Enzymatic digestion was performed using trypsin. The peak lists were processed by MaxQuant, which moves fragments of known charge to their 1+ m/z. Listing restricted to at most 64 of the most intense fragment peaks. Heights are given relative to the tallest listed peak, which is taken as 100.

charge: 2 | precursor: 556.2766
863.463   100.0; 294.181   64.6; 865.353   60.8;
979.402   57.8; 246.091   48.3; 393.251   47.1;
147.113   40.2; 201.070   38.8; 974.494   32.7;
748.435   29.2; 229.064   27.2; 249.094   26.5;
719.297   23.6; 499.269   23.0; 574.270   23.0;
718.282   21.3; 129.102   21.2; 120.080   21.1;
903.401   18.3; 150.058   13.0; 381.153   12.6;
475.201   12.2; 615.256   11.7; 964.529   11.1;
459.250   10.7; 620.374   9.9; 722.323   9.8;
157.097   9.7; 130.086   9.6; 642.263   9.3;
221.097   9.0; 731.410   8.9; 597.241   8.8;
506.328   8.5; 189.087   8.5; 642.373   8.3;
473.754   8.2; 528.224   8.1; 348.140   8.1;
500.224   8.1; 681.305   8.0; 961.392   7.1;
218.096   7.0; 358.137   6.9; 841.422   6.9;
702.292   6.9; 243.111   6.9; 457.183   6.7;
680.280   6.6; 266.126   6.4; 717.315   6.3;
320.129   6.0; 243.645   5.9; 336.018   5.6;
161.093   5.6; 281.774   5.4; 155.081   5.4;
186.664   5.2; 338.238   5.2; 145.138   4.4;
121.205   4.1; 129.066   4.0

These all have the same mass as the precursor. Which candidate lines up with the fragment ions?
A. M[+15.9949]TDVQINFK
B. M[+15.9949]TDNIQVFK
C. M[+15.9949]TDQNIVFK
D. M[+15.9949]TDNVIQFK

Option C: M[+15.9949]TDQNIVFK. How many b and y ions does each candidate match? 5 for A, 7 for B, 9 for C and 5 for D.

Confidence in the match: 0.99
Assigned peaks: y7 = 863.46, y2 = 294.18, y3 = 393.25, y1 = 147.11, y6 = 748.44, b2 = 249.09, b6 = 719.30, y1-H2O = 129.10, immonium F = 120.08, y5 = 620.37, y1-NH3 = 130.09, a2 = 221.10, y6-NH3 = 731.41, y4 = 506.33, y8-H2O++ = 473.75, internal DQN = 358.14